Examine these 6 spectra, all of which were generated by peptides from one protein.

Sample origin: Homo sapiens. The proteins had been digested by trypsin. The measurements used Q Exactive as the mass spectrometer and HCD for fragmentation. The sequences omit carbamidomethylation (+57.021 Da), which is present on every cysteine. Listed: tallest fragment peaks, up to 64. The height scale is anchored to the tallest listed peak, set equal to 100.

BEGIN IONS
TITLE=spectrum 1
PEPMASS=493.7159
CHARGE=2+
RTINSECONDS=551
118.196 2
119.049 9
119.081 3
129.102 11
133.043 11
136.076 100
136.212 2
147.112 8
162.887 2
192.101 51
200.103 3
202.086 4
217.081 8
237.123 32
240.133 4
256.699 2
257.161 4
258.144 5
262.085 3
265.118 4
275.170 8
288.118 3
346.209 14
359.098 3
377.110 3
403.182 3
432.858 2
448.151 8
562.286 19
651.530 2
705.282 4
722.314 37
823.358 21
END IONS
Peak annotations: y1-H2O 129.102, imm. C(cam) 133.043, imm. Y 136.076, y1 147.112, internal-AQ 200.103, internal-SE 217.081, a2 237.123, y2-H2O 257.161, y2-NH3 258.144, internal-TC 262.085, b2 265.118, y2 275.170, internal-SEA 288.118, y3 346.209, internal-CSE-H2O 359.098, internal-CSE 377.110, y7-H2O^2 403.182, internal-CSEA 448.151, y5 562.286, y6-NH3 705.282, y6 722.314, y7 823.358
Call: YTCSEAQK
Confidence: high, 99%

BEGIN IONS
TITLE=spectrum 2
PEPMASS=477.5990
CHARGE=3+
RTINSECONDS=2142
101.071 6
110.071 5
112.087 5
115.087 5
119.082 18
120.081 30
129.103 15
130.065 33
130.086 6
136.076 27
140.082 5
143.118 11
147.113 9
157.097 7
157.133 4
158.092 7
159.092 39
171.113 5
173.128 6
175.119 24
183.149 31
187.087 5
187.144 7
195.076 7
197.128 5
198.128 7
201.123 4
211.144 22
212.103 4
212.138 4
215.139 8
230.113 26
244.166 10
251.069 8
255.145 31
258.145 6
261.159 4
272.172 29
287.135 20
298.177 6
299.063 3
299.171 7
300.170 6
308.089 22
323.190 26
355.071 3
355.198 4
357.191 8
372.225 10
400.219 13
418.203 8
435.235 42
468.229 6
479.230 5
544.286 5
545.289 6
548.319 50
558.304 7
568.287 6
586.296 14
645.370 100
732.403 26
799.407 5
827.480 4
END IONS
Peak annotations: imm. Q 101.071, imm. R-NH3 112.087, imm. Y 136.076, internal-GI-CO 143.118, y1-NH3 158.092, imm. W 159.092, internal-GI 171.113, internal-LS-CO 173.128, y1 175.119, internal-PL-CO 183.149, internal-LS 201.123, internal-PL 211.144, b2-H2O 212.103, b2 230.113, y2-NH3 255.145, y2 272.172, b3 287.135, internal-LSP 298.177, internal-QGI 299.171, internal-IW 300.170, y5^2 323.190, internal-GIW 357.191, a4 372.225, b4 400.219, y3 435.235, y4 548.319, a5 558.304, b5-H2O 568.287, b5 586.296, y5 645.370, y6 732.403, y7-H2O 827.480
Call: TQGIWLSPLYPR
Confidence: high, 99%

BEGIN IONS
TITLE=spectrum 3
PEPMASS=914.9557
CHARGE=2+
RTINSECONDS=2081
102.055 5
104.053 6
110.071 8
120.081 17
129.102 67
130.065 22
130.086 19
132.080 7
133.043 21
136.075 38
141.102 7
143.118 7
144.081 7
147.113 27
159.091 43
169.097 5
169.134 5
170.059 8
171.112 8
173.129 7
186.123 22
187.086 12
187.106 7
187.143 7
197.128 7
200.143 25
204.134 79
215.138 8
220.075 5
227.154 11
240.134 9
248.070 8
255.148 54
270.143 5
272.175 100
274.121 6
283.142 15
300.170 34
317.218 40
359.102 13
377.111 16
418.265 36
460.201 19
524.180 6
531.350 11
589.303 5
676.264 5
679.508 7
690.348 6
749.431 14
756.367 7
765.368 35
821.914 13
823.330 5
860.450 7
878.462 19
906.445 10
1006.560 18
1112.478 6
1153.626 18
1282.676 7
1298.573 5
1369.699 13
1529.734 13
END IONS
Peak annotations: imm. E 102.055, imm. M 104.053, imm. F 120.081, y1-H2O 129.102, y1-NH3 130.086, imm. C(cam) 133.043, internal-LG-CO 143.118, y1 147.113, imm. W 159.091, internal-LG 171.112, y2-H2O 186.123, y2-NH3 187.106, internal-LT-CO 187.143, internal-LT-H2O 197.128, y2 204.134, internal-LT 215.138, internal-CS-CO 220.075, internal-CS 248.070, a2 272.175, internal-LC 274.121, b2 300.170, y3 317.218, internal-CSE-H2O 359.102, internal-CSE 377.111, y4 418.265, b3 460.201, internal-CSEF 524.180, y5 531.350, y13-H2O^2 756.367, y13^2 765.368, y14^2 821.914, y8-H2O 860.450, y8 878.462, parent-NH3^2 906.445, y9 1006.560, y10 1153.626, y11 1282.676, y12 1369.699, y13 1529.734
Call: WLCSEFKESMLTLGK
Confidence: high, 99%

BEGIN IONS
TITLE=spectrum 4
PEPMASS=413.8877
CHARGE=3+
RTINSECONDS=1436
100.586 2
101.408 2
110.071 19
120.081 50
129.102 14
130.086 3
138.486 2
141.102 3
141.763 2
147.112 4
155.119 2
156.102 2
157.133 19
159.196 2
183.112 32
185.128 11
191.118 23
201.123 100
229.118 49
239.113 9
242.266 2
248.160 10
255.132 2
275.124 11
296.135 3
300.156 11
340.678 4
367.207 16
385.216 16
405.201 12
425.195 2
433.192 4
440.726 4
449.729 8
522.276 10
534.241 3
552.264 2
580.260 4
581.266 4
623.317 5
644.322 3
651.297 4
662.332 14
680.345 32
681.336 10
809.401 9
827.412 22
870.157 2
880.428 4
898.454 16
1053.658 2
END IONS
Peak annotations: imm. H 110.071, imm. F 120.081, y1-H2O 129.102, y1-NH3 130.086, y1 147.112, internal-IA-CO 157.133, internal-IA 185.128, a2 201.123, b2 229.118, internal-TH 239.113, y2 248.160, internal-HH 275.124, internal-GTH 296.135, y8^3 300.156, y6^2 340.678, y3-H2O 367.207, y3 385.216, y7-H2O^2 405.201, internal-GTHH 433.192, y8-H2O^2 440.726, y8^2 449.729, y4 522.276, y5 623.317, y6-H2O 662.332, y6 680.345, y7-H2O 809.401, y7 827.412, y8 898.454
Call: LDIAFGTHHTK
Confidence: high, 99%

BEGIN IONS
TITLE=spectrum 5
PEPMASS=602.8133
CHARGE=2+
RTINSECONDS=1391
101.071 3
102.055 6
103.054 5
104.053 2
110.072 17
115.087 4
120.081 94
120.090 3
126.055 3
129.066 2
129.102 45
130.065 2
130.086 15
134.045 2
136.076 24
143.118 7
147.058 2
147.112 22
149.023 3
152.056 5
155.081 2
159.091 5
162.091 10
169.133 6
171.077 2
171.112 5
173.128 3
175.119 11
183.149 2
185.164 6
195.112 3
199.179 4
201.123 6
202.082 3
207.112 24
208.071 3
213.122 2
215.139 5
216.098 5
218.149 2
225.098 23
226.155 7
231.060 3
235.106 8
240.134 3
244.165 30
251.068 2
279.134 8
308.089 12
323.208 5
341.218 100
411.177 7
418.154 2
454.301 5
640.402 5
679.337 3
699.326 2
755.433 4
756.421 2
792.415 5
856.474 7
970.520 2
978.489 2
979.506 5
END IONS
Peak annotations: imm. F 120.081, y1-H2O 129.102, y1-NH3 130.086, y1 147.112, internal-PP 195.112, internal-SN 202.082, a2 207.112, internal-NT 216.098, y2-H2O 226.155, b2 235.106, y2 244.165, y3-H2O 323.208, y3 341.218, internal-SNTD 418.154, y4 454.301, y6 640.402, y7 755.433, y8 856.474, y9 970.520
Call: FSNTDSVLPPK
Confidence: high, 99%

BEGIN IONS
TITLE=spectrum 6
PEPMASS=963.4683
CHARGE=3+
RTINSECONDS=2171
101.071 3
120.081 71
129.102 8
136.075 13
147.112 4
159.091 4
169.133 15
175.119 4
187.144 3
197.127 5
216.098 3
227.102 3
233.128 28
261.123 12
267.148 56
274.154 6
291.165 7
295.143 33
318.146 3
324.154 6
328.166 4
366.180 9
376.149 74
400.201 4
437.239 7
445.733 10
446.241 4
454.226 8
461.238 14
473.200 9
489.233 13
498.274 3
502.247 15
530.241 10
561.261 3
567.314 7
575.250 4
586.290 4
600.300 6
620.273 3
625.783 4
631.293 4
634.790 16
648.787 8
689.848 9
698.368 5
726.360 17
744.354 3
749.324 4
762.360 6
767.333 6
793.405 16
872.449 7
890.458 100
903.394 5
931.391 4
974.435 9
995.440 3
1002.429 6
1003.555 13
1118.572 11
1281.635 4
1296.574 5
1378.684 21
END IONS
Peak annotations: imm. Q 101.071, imm. F 120.081, y1-H2O 129.102, imm. Y 136.075, y1 147.112, internal-PV-CO 169.133, internal-PV 197.127, internal-SQ 216.098, internal-EP 227.102, internal-PY-CO 233.128, internal-PY 261.123, a2 267.148, y3 291.165, b2 295.143, internal-PPE 324.154, b3 366.180, internal-PYD 376.149, internal-LPPE 437.239, y8^2 445.733, y4 454.226, internal-PYDL 489.233, y5 567.314, internal-PPELY 600.300, y12^2 689.848, b7-H2O 749.324, b7 767.333, y7 793.405, y8-H2O 872.449, y8 890.458, y10 1118.572, y11 1281.635, b12-H2O 1296.574, y12 1378.684
Call: FFAGSQEPMATFPVPYDLPPELYGSK
Confidence: high, 99%

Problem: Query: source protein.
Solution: Tyrosyl-DNA phosphodiesterase 1 (TDP1, Q9NUW8).

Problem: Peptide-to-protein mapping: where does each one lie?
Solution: YTCSEAQK (46-53), FSNTDSVLPPK (65-75), LDIAFGTHHTK (255-265), TQGIWLSPLYPR (293-304), WLCSEFKESMLTLGK (411-425), FFAGSQEPMATFPVPYDLPPELYGSK (559-584).

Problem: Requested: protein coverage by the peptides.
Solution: Of the 608 residues in the protein, the peptides cover 83, or 14%.